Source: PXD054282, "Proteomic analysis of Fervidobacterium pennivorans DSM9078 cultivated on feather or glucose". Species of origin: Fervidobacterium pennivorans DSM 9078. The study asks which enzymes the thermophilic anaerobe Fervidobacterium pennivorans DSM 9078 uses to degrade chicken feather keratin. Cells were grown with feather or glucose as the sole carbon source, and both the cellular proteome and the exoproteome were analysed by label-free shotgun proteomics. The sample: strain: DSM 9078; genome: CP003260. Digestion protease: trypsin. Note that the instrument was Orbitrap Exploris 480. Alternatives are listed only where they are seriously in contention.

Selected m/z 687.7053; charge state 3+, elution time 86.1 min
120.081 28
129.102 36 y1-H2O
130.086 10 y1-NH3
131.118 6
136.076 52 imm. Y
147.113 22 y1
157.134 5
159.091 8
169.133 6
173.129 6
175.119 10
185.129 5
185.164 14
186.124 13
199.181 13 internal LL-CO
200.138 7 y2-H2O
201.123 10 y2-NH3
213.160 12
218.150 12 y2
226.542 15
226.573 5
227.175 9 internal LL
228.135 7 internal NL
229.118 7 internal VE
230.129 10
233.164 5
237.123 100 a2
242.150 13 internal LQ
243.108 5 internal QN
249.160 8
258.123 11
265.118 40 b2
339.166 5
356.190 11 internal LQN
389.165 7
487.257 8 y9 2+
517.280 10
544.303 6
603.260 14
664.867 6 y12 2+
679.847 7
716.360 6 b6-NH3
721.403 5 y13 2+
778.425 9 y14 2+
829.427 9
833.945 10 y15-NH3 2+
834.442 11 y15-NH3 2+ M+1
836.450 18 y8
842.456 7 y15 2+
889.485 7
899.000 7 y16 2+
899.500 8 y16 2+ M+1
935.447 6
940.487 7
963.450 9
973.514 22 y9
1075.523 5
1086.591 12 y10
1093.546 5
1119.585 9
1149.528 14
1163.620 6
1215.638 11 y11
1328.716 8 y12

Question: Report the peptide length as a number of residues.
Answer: 18 residues in total.

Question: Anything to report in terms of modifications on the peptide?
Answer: No modifications to list.

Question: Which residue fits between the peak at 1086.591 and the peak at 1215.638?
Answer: Between the peaks lies a gap of 129.047, matching glutamate (E), for which the residue mass is 129.043.

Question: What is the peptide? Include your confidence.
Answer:
1. TYLQNLLEIHGYAVEVAK - 99%

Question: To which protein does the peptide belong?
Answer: CheY-like receiver domain-containing protein (Ferpe_1330, H9UD14), residues 15 to 32.

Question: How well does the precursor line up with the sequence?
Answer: A theoretical m/z of 687.7054 puts the error at -0.1 ppm.